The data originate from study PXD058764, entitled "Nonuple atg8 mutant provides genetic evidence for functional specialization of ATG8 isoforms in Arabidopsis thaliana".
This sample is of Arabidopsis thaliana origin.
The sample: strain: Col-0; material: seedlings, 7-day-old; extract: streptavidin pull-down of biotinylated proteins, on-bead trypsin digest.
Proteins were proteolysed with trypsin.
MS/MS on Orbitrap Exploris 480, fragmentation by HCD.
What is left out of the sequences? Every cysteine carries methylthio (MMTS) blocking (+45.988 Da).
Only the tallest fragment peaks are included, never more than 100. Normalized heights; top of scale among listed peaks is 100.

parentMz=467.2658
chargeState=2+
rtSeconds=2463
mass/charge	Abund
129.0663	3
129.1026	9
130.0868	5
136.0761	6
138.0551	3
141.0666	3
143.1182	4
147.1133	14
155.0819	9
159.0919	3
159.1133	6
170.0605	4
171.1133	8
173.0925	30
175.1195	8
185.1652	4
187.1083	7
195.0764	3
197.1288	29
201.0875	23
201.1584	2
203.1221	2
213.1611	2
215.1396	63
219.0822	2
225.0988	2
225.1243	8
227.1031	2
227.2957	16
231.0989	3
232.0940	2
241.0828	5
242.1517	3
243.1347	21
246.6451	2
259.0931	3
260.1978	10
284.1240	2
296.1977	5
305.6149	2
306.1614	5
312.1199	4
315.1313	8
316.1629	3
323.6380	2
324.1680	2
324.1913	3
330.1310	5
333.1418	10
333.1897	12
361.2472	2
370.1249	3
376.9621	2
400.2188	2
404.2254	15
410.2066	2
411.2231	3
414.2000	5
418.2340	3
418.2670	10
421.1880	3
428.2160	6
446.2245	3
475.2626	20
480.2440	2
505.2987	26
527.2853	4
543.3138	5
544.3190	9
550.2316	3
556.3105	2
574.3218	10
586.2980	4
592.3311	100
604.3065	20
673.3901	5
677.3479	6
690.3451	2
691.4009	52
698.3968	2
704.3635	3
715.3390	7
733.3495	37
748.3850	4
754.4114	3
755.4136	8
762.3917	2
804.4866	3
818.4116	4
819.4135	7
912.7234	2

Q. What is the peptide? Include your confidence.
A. ELVSSGTIK (near certain)

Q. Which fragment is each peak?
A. 147.1133 -> y1; 260.1978 -> y2; 361.2472 -> y3; 418.2670 -> y4; 505.2987 -> y5; 592.3311 -> y6; 691.4009 -> y7; 804.4866 -> y8; 243.1347 -> b2; 129.1026 -> y1-H2O; 130.0868 -> y1-NH3; 574.3218 -> y6-H2O; 673.3901 -> y7-H2O; 225.1243 -> b2-H2O; 324.1913 -> b3-H2O; 411.2231 -> b4-H2O; 215.1396 -> a2; 159.1133 -> int(VS-CO); 185.1652 -> int(LV-CO); 187.1083 -> int(VS); 213.1611 -> int(LV); 232.0940 -> int(SSG); 333.1418 -> int(SSGT)

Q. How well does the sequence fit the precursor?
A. That is an error of -0.9 ppm, since the calculated m/z is 467.2662.

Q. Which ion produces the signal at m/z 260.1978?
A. m/z 260.1978 corresponds to y2, i.e. the last 2 residues (IK), charge 1+.

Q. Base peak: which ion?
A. It is y6 at m/z 592.3311: the last 6 residues (SSGTIK), charge 1+.